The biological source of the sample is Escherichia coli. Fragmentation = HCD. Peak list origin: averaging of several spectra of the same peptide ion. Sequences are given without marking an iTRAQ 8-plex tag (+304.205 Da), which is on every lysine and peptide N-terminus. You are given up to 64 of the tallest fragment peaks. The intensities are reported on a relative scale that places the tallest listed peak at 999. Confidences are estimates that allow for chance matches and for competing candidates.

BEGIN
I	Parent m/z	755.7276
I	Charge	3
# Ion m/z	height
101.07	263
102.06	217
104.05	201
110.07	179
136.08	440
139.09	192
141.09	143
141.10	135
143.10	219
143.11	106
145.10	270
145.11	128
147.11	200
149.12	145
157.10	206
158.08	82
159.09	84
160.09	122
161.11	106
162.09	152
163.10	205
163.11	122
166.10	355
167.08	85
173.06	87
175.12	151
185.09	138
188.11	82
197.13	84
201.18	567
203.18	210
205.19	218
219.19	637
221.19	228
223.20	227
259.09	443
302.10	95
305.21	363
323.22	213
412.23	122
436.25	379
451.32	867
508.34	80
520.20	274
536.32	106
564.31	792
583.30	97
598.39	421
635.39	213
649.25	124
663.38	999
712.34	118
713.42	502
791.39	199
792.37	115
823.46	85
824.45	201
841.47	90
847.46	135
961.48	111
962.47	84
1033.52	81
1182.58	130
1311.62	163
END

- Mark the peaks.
  451.32 y1; 598.39 y2; 713.42 y3; 841.47 y4; 436.25 b1; 564.31 b2; 663.38 b3; 847.46 b5; 1182.58 b8; 1311.62 b9; 823.46 y4-H2O; 824.45 y4-NH3; 536.32 a2; 635.39 a3; 302.10 internal-GDE; 520.20 internal-PSYGD; 649.25 internal-PSYGDE; 101.07 immonium Q; 102.06 immonium E; 104.05 immonium M; 136.08 immonium Y; 305.21 whole tag

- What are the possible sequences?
  1. MQVPSYGDELQN(+0.98)FK	0.99

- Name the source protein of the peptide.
  Cell division protein ZipA (zipA, P77173), residues 270 to 283.

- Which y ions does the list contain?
  y1, y2, y3 and y4.

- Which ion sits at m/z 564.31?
  The peak at m/z 564.31 is assigned to b2, which represents the first 2 residues (MQ), charge 1+.